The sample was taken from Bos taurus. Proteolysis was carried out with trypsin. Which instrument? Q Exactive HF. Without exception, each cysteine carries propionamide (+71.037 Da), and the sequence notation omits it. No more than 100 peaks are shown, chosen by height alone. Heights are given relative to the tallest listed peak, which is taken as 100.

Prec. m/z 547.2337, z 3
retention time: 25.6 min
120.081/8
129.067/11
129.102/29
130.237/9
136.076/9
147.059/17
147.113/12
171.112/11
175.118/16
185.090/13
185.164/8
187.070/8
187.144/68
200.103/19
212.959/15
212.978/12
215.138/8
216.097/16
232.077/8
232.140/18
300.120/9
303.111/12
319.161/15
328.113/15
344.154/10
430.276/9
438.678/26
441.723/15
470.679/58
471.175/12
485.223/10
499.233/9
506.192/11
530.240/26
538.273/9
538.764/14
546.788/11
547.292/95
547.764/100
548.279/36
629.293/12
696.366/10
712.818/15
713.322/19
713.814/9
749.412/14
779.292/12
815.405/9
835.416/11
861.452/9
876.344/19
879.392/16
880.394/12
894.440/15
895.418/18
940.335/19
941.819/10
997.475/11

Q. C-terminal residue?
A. Residue: arginine (R).

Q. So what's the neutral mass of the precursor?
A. 1638.679 Da, i.e. (m/z − 1.00728) × 3.

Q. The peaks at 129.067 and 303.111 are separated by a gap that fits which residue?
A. Observed difference: 174.044. Matching residue: cysteine (C) with propionamide. Residue mass: 174.046.

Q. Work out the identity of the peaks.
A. 175.118 y1+ +R, 232.140 y2+ +G, 940.335 y8+, 470.679 y8++, 506.192 y9++ +A, 129.067 b2+ +AG, 303.111 b3+ +C, 530.240 b5+ +QV, 629.293 b6+ +V, 779.292 y7-CH4SO+, 876.344 y8-CH4SO+, 438.678 y8-CH4SO++, 300.120 internal PSD

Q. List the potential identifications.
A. AGCQVVAPSDM[Oxidation]M[Oxidation]DGR (confidence 99%)

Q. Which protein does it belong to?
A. Delta-aminolevulinic acid dehydratase (ALAD, Q58DK5), residues 160 to 174.

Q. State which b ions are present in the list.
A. b2, b3, b5 and b6.

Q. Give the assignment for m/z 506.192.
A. At m/z 506.192: y9++, corresponding to the last 9 residues (APSDMMDGR), charge 2+.